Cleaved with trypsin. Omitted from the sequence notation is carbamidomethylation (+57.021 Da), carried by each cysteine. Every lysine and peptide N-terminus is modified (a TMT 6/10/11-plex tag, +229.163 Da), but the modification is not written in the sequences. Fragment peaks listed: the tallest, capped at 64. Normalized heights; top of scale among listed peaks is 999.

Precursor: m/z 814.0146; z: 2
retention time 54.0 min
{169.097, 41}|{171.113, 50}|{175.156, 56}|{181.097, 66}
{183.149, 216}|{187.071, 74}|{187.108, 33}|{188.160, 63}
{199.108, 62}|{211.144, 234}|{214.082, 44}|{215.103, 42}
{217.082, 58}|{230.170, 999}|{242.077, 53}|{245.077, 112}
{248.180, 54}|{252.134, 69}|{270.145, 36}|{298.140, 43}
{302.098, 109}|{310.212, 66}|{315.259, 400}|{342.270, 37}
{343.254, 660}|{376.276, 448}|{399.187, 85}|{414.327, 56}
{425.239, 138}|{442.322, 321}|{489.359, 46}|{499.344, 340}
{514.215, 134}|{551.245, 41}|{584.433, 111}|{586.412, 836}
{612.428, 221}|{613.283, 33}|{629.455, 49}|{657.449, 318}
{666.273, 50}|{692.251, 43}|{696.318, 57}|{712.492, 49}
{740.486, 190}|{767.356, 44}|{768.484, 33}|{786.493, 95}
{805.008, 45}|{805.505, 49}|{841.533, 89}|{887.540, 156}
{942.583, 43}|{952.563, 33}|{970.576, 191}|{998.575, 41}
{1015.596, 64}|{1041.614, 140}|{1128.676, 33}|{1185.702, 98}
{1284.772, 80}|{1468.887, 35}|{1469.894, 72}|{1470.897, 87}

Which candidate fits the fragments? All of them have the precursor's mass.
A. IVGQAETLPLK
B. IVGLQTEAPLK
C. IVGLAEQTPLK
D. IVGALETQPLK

Answer B: IVGLQTEAPLK.

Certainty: 99%
Peak labels:
376.276: y1 +K
489.359: y2 +L
586.412: y3 +P
657.449: y4 +A
786.493: y5 +E
887.540: y6 +T
1015.596: y7 +Q
1128.676: y8 +L
1185.702: y9 +G
1284.772: y10 +V
343.254: b1 +I
442.322: b2 +V
499.344: b3 +G
612.428: b4 +L
740.486: b5 +Q
841.533: b6 +T
970.576: b7 +E
1041.614: b8 +A
768.484: y5-H2O
998.575: y7-NH3
952.563: b7-H2O
315.259: a1
414.327: a2
584.433: a4
712.492: a5
942.583: a7
805.008: precursor-H2O 2+
805.505: precursor-NH3 2+
169.097: AP internal
171.113: GL internal
183.149: PL-CO internal
211.144: PL internal
298.140: EAP internal
399.187: TEAP internal
230.170: intact tag